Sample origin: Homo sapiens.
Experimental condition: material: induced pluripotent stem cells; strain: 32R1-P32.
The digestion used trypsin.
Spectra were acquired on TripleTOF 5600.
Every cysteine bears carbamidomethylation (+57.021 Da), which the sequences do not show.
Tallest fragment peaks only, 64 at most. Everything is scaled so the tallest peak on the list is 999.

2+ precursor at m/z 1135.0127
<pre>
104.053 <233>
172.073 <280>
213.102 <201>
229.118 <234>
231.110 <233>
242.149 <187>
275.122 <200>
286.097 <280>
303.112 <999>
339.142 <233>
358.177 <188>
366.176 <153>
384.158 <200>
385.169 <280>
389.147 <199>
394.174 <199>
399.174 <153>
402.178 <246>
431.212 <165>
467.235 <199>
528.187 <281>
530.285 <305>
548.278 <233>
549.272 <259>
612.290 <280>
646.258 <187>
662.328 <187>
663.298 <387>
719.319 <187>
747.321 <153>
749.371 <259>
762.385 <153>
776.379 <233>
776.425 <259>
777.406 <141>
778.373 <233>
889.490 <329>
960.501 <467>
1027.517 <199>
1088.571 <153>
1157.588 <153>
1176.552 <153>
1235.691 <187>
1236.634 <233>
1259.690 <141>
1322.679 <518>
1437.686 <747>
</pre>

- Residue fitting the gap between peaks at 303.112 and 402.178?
  The step is 99.066; valine (V) has residue mass 99.068 and matches it.

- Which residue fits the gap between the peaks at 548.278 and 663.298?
  Observed 115.020, residue mass 115.027, matched to aspartate (D).

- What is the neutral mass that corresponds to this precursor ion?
  It is 2268.011 Da, since (m/z − 1.00728) × 2 gives that value.

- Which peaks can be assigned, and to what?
  303.112 -> b3 | 1437.686 -> y12 | 1322.679 -> y11 | 960.501 -> y8 | 663.298 -> y5 | 889.490 -> y7 | 172.073 -> b2 | 402.178 -> b4 | 229.118 -> VE internal | 104.053 -> Imm-M | 548.278 -> y4 | 776.379 -> y6 | 275.122 -> a3 | 389.147 -> WDS internal | 646.258 -> b6 | 366.176 -> LDH internal | 1088.571 -> y9

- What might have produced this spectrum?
  NGMVEDWDSFQAILDHTYK (very high)

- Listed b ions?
  b2, b3, b4 and b6.

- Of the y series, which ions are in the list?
  y4, y5, y6, y7, y8, y9, y11 and y12.

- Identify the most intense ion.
  Ion b3 is the peak at m/z 303.112: the first 3 residues (NGM), charge 1+.